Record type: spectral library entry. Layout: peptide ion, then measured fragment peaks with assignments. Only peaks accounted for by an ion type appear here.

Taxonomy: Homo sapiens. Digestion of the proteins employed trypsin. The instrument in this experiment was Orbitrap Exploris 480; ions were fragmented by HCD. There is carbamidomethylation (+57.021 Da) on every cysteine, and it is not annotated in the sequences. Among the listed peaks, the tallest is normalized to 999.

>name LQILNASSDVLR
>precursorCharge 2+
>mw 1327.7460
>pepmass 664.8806
peak_mz, Abundance, Annotation
175.12, 142, y_1+
186.09, 84, int NA
225.12, 156, b_2-NH3+
242.15, 999, b_2+
355.24, 398, b_3+
589.33, 104, y_5+
676.37, 260, y_6+
747.40, 363, y_7+
861.44, 697, y_8+
974.53, 632, y_9+
1087.61, 705, y_10+
$$$$
Estimated probability: 99%